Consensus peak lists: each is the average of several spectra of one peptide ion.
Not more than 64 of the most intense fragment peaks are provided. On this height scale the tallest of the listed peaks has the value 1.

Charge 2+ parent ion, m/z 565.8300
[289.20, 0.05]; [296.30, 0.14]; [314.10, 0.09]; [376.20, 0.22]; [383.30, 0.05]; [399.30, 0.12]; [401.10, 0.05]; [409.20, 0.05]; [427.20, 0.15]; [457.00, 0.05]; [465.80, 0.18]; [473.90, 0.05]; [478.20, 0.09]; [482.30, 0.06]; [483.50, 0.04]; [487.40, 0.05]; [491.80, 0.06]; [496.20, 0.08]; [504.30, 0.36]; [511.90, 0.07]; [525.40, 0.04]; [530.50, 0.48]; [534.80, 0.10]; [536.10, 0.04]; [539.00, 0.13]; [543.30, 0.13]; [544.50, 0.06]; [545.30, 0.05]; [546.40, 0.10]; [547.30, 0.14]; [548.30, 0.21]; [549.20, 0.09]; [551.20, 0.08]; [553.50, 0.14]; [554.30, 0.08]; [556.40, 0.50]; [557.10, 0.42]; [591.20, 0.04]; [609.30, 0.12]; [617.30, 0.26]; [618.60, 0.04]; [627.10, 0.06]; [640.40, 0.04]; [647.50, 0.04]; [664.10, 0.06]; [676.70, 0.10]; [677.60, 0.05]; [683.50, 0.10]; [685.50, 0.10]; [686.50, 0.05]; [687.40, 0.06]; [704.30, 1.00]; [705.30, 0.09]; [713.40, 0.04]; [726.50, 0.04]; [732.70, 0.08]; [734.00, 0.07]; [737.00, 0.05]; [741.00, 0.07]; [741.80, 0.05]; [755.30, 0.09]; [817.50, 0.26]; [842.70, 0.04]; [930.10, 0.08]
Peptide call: LSLLSIQSNR (near certain, 99%)
Mods: none
Theoretical neutral mass: 1129.6455 Da
Source protein: Protein phosphatase 1 regulatory subunit SDS22 (sds22, P22194)
Position in protein: 194-203
Species: Schizosaccharomyces pombe
Explained peaks: {"289.20": "y2", "296.30": "b3-H2O", "314.10": "b3", "376.20": "y3", "399.30": "a4", "427.20": "b4", "465.80": "y8^2", "496.20": "b5-H2O", "504.30": "y4", "556.40": "precursor-H2O^2", "609.30": "b6-H2O", "617.30": "y5", "704.30": "y6", "705.30": "y6 M+1", "755.30": "b7", "817.50": "y7"}

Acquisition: Species of origin: Schizosaccharomyces pombe. Fragmentation | CID. Expect fragment mass errors of up to 0.5 m/z.